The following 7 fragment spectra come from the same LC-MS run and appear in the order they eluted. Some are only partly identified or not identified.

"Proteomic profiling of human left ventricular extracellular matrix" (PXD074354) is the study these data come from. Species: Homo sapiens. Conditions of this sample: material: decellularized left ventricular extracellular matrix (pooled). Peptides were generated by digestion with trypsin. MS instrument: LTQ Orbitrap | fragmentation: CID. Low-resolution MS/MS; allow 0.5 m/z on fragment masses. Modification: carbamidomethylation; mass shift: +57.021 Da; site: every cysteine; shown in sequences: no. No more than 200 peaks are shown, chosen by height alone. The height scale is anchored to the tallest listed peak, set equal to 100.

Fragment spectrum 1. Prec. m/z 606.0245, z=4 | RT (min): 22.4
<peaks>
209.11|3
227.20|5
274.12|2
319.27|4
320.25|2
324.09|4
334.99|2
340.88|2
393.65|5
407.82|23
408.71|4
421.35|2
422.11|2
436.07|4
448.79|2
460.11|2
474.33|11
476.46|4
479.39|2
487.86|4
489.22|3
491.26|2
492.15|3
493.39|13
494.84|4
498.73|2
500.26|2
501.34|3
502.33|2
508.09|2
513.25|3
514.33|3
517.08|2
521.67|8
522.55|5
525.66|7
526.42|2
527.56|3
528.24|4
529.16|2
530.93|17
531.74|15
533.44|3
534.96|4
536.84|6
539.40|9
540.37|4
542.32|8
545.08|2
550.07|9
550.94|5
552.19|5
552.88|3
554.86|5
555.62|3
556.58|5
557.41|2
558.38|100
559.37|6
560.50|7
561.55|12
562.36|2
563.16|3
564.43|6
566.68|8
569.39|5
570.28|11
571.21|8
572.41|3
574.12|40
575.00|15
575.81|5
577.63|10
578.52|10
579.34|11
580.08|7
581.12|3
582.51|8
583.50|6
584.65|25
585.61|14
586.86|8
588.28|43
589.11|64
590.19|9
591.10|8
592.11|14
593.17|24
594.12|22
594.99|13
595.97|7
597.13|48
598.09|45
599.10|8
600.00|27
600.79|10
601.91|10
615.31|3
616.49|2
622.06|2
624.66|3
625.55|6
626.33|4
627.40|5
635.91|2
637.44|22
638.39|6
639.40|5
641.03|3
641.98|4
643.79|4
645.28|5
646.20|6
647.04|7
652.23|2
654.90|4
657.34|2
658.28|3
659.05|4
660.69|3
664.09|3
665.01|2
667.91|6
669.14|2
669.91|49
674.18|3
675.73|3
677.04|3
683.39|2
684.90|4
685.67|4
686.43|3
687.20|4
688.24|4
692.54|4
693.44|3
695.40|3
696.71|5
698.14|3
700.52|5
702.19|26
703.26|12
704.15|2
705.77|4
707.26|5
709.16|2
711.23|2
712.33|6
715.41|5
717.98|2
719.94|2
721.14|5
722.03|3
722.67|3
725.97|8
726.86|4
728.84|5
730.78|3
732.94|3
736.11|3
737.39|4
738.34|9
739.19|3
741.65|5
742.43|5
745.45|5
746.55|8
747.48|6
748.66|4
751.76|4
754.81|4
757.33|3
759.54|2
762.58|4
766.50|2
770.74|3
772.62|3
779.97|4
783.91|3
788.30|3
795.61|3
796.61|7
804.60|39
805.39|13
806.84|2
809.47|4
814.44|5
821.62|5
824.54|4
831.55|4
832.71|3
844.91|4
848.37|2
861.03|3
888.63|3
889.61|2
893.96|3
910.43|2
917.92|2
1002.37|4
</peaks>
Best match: HALEHPEPGAEHN[Deamidated]GLEGPNDSGR
Est. probability: 60%
Lower-ranked matches: HALEHPEPGAEHNGLEGPN[Deamidated]DSGR (25%)
The site of the modification is ambiguous.
Fragment assignments (best match): b5 588.28; b16 3+ 574.12; y16 2+ 804.60; y7 702.19; b11 2+ 584.65; b17 3+ 593.17; b7 2+ 407.82; b14 3+ 493.39; y7 iso1 703.26; b5-H2O 570.28; b13 3+ 474.33; p-H2O 4+ 601.91; b2 209.11

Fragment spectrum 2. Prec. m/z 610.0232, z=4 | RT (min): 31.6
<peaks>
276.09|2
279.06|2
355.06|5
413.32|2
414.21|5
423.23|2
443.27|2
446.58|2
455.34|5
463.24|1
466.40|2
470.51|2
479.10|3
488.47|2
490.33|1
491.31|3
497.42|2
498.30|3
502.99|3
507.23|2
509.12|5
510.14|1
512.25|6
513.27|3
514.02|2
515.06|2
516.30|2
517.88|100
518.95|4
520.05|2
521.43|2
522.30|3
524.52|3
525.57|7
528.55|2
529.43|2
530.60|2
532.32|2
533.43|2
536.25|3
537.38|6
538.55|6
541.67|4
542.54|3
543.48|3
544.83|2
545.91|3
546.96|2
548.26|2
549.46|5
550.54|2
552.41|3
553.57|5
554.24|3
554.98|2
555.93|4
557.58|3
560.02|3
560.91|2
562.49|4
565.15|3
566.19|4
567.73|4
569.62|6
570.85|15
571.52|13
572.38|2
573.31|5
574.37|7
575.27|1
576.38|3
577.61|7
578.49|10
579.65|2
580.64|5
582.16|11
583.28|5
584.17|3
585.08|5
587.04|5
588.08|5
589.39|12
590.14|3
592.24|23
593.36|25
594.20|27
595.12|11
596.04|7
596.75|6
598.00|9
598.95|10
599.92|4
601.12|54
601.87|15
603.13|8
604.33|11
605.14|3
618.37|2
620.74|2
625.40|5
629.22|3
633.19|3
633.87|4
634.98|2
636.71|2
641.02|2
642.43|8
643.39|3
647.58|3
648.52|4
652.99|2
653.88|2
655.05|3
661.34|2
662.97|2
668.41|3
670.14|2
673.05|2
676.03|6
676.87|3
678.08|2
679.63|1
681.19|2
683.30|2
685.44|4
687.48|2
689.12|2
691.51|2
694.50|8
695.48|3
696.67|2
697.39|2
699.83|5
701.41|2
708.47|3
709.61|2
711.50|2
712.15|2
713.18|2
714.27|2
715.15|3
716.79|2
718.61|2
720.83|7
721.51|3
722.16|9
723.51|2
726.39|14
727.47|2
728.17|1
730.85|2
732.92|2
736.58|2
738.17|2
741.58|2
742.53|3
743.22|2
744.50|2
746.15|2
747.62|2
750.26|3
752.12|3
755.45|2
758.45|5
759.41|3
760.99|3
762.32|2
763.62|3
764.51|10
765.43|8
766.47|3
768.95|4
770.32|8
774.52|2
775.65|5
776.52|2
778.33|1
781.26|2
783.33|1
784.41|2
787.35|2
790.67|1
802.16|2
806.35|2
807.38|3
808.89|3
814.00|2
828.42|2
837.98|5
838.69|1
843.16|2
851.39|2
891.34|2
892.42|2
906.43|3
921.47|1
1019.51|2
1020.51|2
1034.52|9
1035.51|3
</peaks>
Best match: GSEHSLDGEHFAMEM[Oxidation]HIVHEK picked at isotope +1
Est. probability: 90%
Lower-ranked matches: GSEHSLDGEHFAM[Oxidation]EMHIVHEK picked at isotope +1 (5%)
The site of the modification is ambiguous.
Fragment assignments (best match): b6-H2O 593.36; b7 726.39; b11 2+ 598.95; b14 2+ 764.51; y11 2+ 694.50; y4 512.25; b7 iso1 727.47

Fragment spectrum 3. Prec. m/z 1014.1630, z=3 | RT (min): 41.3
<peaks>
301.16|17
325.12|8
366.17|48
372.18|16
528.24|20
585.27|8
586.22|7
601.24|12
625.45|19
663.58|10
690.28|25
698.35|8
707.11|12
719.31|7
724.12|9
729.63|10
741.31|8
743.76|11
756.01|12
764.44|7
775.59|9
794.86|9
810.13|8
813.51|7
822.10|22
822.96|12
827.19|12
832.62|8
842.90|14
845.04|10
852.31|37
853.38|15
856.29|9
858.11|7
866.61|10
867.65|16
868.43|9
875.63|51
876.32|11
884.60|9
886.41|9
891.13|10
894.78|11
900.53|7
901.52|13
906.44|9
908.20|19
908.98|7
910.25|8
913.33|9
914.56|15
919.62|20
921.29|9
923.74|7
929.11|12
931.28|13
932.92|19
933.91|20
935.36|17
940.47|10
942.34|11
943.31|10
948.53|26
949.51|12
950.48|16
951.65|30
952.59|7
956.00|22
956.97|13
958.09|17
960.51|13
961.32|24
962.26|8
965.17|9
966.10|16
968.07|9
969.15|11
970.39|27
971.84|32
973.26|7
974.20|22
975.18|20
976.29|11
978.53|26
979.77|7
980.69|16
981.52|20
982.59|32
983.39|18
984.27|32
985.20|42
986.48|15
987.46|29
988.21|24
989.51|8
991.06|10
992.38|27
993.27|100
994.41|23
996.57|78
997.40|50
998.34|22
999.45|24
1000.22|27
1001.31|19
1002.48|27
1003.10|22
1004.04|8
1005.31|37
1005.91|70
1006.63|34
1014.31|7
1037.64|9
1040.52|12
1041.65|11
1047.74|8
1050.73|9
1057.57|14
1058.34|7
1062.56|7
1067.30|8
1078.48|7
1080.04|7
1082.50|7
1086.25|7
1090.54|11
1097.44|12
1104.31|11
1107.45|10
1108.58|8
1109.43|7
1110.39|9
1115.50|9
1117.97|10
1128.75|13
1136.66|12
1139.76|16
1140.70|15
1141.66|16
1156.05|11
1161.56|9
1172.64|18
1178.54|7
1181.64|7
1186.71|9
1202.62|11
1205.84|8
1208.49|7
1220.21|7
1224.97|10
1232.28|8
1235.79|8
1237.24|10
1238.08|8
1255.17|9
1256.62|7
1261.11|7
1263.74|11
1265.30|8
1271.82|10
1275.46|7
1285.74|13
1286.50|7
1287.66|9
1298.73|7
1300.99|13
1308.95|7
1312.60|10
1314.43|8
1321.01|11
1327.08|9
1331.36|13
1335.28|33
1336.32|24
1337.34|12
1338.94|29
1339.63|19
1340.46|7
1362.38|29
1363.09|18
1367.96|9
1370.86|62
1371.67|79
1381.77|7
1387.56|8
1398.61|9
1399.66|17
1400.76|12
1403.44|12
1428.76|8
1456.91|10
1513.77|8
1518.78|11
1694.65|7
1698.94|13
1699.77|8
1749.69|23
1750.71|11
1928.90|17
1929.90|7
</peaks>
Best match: KNHKEEM[Oxidation]SQLTGQN[Deamidated]SGDVNVEINVAPGK
Est. probability: 55%
Lower-ranked matches: KNHKEEM[Oxidation]SQLTGQ[Deamidated]NSGDVNVEINVAPGK (30%); KNHKEEM[Oxidation]SQ[Deamidated]LTGQNSGDVNVEINVAPGK (5%)
The site of the modification is ambiguous.
Fragment assignments (best match): a12 1371.67; b25 2+ 1370.86; b24 2+ 1335.28; y27 3+ 971.84; b17 2+ 951.65; b12 or y26 2+ 1399.66; y3 301.16; y11 1139.76; y4 372.18; y17 1698.94; y25 2+ 1331.36; b23 2+ 1285.74; y10 1040.52; y23 2+ 1202.62; b20 2+ 1107.45; y27 2+ 1456.91; y14 1398.61; b7 913.33; y6 585.27; y7 698.35; y15 1513.77; y17 iso1 1699.77; b13 2+ 764.44; y18 2+ 900.53

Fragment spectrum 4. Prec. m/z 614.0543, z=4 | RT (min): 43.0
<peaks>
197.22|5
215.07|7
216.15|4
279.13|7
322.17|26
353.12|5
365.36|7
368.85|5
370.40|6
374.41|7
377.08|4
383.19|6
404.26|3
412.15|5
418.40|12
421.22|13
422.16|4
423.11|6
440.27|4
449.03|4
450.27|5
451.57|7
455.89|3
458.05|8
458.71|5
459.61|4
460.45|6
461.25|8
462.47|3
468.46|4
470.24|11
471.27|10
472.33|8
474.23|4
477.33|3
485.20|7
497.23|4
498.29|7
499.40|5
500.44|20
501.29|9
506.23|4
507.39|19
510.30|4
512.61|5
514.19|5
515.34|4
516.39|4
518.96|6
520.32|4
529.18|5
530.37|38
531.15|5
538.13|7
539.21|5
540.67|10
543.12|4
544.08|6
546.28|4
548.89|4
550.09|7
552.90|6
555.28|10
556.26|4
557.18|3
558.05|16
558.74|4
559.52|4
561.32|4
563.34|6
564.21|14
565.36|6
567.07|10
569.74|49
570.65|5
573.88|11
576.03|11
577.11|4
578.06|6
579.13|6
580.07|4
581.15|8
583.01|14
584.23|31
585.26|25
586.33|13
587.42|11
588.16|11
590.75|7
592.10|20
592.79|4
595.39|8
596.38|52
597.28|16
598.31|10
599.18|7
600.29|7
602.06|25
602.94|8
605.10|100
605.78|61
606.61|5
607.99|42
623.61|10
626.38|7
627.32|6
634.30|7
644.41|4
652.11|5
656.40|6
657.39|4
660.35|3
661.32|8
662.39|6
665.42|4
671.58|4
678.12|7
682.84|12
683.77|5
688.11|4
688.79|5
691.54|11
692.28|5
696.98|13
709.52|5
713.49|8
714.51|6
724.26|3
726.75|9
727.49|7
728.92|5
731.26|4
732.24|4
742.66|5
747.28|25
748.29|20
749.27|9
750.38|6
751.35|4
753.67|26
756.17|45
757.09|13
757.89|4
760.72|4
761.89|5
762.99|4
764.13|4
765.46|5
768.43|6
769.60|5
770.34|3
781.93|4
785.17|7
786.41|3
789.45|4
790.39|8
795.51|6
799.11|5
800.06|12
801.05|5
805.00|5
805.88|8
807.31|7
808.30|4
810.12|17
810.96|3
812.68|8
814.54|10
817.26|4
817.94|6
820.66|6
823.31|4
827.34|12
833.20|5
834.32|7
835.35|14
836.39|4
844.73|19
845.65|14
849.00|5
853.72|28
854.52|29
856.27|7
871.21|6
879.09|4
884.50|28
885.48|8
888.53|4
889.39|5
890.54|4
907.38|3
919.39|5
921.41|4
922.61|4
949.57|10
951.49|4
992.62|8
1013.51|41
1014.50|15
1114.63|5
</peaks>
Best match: VREN[Deamidated]SCPVGAHIAILSYN[Deamidated]SHAR
Est. probability: 90%
Fragment assignments: b11 2+ 605.10; y16 3+ or b16 3+ 569.74; y14 2+ 756.17; b16 2+ or y16 2+ 853.72; b14 2+ 753.67; b6 747.28; y5 585.26; y6 748.29; b15 2+ 810.12; y7 835.35; b13 2+ 696.98; y7 2+ 418.40; b7-NH3 827.34; y4 470.24; y11 2+ or b17 3+ 623.61; y6 iso1 749.27; b12 2+ 661.32; y15 2+ 805.88; y3 383.19; y7 iso1 836.39

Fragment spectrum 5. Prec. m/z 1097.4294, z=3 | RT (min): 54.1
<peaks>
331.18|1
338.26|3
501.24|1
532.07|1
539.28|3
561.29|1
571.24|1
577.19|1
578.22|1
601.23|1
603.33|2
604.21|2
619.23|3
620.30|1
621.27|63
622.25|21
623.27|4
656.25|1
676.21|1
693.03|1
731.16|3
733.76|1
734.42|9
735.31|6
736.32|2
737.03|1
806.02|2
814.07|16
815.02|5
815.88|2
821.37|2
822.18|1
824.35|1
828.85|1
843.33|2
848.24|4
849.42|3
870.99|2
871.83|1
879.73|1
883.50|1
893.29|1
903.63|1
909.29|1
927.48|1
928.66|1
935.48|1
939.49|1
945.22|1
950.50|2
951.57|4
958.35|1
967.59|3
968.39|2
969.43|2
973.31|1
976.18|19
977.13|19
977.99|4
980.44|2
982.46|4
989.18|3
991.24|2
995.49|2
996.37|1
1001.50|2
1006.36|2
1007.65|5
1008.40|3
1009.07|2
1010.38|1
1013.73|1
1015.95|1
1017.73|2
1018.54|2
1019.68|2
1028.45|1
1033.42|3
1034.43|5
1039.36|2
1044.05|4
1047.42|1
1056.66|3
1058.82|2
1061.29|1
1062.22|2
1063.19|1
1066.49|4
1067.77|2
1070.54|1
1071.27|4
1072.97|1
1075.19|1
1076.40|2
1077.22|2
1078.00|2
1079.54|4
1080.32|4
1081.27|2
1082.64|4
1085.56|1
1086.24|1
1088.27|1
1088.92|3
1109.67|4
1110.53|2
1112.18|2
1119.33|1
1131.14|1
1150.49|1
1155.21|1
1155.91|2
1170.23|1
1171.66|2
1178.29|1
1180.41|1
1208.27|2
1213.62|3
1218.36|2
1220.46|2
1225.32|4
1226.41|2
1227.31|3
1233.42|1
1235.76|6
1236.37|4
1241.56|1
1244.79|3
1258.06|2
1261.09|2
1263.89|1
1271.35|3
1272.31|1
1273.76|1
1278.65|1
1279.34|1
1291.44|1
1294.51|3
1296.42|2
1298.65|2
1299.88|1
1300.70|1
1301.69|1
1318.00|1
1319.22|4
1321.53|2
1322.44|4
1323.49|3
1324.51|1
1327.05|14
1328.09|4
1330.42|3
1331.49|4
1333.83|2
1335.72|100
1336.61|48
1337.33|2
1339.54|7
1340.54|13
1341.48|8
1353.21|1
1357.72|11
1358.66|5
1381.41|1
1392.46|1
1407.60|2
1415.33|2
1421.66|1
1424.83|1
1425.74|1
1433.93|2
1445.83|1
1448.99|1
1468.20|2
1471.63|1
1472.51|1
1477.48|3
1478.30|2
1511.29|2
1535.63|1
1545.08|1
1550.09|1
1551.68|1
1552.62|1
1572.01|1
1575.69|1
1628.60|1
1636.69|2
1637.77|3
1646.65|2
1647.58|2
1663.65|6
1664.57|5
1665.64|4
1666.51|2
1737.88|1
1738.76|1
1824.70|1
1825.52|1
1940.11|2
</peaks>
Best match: SCTDIDECEDN[Deamidated]PNICDGGQCTNIPGEYR
Est. probability: 45%
Lower-ranked matches: SCTDIDECEDNPN[Deamidated]ICDGGQCTNIPGEYR (40%)
The site of the modification is ambiguous.
Fragment assignments (best match): b23 2+ 1335.72; y5 621.27; y5 iso1 622.25; y17 2+ 976.18; y14 2+ 814.07; b11 1340.54; y23 2+ 1357.72; y6 734.42; b11 iso1 1341.48; y21 2+ 1235.76; b11-H2O 1322.44; b10 1225.32; y9 1109.67; y2 338.26; y18 2+ 1033.42; y11 1294.51; b10 iso1 1226.41; b7 821.37; y5-H2O 603.33; y9 iso1 1110.53; b7 iso1 822.18

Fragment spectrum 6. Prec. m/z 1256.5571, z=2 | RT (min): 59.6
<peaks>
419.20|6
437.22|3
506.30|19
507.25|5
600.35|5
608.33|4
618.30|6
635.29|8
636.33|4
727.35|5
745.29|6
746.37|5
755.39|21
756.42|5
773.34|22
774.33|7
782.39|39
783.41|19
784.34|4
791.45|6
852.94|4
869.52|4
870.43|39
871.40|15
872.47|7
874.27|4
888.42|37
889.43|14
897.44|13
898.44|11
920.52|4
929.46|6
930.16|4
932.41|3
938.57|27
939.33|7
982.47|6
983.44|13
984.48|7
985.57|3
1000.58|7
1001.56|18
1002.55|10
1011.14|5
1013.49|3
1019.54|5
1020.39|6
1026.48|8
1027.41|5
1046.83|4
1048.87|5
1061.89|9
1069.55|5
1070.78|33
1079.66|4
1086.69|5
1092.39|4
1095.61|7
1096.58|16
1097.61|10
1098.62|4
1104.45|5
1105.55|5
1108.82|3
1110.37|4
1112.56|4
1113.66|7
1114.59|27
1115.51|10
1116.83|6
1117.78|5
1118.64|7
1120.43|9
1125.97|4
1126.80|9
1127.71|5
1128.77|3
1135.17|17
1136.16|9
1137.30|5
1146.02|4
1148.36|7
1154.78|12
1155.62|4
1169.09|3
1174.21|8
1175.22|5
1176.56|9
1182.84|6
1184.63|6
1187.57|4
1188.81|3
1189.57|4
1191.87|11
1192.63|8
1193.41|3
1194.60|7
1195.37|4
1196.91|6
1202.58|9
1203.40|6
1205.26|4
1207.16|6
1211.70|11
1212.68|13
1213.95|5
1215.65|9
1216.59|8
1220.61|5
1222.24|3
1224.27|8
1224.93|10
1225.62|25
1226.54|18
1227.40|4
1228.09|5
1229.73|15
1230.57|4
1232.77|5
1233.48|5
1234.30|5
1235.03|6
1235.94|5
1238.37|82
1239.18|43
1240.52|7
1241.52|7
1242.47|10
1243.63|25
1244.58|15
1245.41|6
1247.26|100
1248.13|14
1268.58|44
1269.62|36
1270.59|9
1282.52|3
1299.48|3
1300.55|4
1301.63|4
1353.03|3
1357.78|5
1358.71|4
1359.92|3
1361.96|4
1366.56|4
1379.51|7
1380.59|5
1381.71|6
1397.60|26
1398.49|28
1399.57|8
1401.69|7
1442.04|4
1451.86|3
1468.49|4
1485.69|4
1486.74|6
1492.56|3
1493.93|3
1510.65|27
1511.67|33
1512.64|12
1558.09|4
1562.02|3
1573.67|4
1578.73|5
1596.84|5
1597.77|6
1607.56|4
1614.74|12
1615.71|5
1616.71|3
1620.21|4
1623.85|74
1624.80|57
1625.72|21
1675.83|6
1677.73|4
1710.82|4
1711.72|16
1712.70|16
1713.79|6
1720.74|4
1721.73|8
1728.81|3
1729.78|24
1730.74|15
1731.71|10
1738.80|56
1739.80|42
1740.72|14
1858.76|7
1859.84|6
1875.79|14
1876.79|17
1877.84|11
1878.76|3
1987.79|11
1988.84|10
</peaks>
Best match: EIETYHN[Deamidated]LLEGGQEDFESSGAGK picked at isotope +1
Est. probability: 90%
Fragment assignments: p-H2O 2+ 1247.26; y16 1623.85; y16 iso1 1624.80; y17 1738.80; y13 1268.58; y17 iso1 1739.80; y8 782.39; b7 888.42; y13 iso1 1269.62; y20 2+ 1070.78; y14 iso1 1398.49; y18 2+ 938.57; b9 1114.59; y15 1510.65; y14 1397.60; b10-H2O 1225.62; b10 1243.63; b15 1729.78; b6 773.34; b6-H2O 755.39; y8 iso1 783.41; y6 506.30; b8 1001.56; b16 1876.79; y21 2+ 1135.17; b15-H2O 1711.72; b9-H2O 1096.58; b15-H2O iso1 1712.70; b10 iso1 1244.58; b15 iso1 1730.74; b7 iso1 889.43; y18 1875.79; b8-H2O 983.44; y9 897.44; b14 1614.74; b17-H2O 1987.79; b16 iso1 1877.84; b8 iso1 1002.55; b9 iso1 1115.51; a10 1215.65; y7 635.29; y10 1026.48; y17-NH3 1721.73; b6 iso1 774.33; b14-NH3 1597.77; y5 419.20; y6 iso1 507.25; b14 iso1 1615.71; y10 iso1 1027.41; b6-H2O iso1 756.42; b12 1357.78; b14-H2O 1596.84; b13 1485.69; b12 iso1 1358.71; a5 608.33; b11 1300.55; b5 636.33

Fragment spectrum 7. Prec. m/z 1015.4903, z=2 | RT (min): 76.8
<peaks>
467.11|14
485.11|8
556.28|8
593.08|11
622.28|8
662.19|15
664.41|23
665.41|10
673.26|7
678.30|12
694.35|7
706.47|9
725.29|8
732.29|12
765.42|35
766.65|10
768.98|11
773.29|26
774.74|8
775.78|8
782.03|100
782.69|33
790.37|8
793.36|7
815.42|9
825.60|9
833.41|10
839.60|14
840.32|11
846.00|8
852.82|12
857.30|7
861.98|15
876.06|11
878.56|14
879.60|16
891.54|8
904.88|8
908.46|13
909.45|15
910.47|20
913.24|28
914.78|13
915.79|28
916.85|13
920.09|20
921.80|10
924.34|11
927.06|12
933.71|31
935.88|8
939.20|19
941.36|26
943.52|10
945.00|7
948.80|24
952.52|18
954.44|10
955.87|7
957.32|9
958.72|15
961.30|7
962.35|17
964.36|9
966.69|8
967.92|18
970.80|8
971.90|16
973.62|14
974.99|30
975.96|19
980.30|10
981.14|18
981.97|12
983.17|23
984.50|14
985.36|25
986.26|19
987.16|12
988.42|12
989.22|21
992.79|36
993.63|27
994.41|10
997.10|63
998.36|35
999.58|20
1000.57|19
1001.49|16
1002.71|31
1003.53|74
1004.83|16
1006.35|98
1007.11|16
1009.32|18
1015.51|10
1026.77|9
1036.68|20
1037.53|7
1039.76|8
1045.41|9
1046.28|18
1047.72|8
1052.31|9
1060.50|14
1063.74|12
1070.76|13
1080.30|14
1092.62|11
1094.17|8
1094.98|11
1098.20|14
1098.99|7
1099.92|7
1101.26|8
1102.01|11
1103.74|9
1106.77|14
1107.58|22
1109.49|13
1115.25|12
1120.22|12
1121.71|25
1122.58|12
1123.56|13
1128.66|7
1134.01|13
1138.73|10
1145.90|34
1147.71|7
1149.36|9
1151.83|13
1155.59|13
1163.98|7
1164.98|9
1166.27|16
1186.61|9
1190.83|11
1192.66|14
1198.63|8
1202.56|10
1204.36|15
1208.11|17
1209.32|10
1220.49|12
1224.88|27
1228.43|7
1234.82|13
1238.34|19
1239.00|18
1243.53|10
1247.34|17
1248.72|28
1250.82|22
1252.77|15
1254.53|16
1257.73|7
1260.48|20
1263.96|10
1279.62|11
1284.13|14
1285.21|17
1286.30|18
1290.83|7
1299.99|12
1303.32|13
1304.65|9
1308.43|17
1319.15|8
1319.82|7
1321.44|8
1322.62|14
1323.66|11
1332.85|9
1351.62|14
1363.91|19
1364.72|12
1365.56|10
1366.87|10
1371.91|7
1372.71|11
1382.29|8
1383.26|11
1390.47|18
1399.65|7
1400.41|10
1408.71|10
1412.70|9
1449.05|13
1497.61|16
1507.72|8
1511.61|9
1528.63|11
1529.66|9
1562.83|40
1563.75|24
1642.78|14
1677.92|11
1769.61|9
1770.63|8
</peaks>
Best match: GFFDPNTEENLTYLQLK picked at isotope +1
Est. probability: 40%
Lower-ranked matches: GFFDPN[Deamidated]TEENLTYLQLK (30%)
Deamidation and a 13C precursor both add about 1 Da.
Fragment assignments (best match): y13 2+ 782.03; p-H2O 2+ 1006.35; y13 1562.83; y8 992.79; y6 765.42; y8 iso1 993.63; y9 1121.71; y13 iso1 1563.75; y5 664.41; y7 878.56; b8 908.46; b6 678.30; y9 iso1 1122.58; y14 1677.92; b13 1528.63; y5 iso1 665.41; b13 iso1 1529.66; b13-NH3 1511.61